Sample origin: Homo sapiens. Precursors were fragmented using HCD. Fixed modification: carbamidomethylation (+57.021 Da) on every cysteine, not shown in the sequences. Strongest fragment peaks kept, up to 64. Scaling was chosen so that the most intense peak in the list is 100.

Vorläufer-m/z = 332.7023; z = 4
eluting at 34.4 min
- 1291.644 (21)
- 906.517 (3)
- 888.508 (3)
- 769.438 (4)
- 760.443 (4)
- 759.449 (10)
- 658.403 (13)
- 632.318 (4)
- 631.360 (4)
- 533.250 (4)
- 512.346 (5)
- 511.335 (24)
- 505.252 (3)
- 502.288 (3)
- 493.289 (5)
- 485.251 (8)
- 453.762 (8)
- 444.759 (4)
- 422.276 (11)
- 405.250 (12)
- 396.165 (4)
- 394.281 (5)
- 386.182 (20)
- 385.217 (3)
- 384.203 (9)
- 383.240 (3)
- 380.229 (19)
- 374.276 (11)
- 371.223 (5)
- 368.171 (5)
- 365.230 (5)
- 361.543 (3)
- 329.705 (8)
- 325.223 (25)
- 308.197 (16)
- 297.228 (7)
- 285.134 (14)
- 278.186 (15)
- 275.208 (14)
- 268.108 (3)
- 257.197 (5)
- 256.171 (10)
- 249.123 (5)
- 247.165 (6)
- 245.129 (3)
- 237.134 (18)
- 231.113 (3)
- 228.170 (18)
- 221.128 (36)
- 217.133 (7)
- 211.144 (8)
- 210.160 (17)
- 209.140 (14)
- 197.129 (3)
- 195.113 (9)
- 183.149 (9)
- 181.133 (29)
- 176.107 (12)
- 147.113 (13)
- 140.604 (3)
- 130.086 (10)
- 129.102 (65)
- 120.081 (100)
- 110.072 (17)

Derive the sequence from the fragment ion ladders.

From precursor m/z 332.7023 and charge 4+, the neutral mass comes to 1326.780 Da.

From the C-terminus, the y series, with water plus one proton (19.018) as its origin:
y1 147.113: +128.095 = K
y2 275.208: +128.095 = K
y3 374.276: +99.068 = V
y4 511.335: +137.059 = H
y5 658.403: +147.068 = F
y6 759.449: +101.046 = T
y7 906.517: +147.068 = F
How far from the last y ion to MH+? 421.27 = a gap, not read here

b series (read from the N-terminus; start 1.007, a proton):
b2 228.170: +227.163 = a gap consistent with K + V
b3 325.223: +97.053 = P
b4 422.276: +97.053 = P

From these steps alone: [gap 227.163]PPFTFHVKK.

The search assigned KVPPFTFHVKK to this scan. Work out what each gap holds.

KV accounts for the 227.163 gap (calc. 227.163).
Peptide mass: 1326.781 Da (calculated).

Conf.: 99%
Marked peaks: F immonium = 120.081, y1-H2O = 129.102, internal FT-CO = 221.128, b3 = 325.223, y4 = 511.335, internal TFH = 386.182, y6^2 = 380.229, b2 = 228.170, internal HV = 237.134, b2-H2O = 210.160, H immonium = 110.072, b3-NH3 = 308.197, internal FH = 285.134, y2 = 275.208, internal HV-CO = 209.140, y1 = 147.113, y5 = 658.403, b4-NH3 = 405.250, y3 = 374.276, b4 = 422.276, y1-NH3 = 130.086, y6 = 759.449, y4^2 = 256.171, internal FHV = 384.203, internal PP = 195.113, y5^2 = 329.705, y7^2 = 453.762, b2-NH3 = 211.144, internal TFHV = 485.251, internal PF-CO = 217.133, a3 = 297.228, y8-H2O^2 = 493.289, y2-H2O = 257.197, y6-H2O^2 = 371.223, internal FT = 249.123, internal HVK = 365.230, internal TFH-H2O = 368.171, a4 = 394.281, y7-H2O^2 = 444.759, internal FTFH = 533.250, y8^2 = 502.288, internal VP = 197.129, internal FT-H2O = 231.113, y7 = 906.517, y7-H2O = 888.508, internal PF = 245.129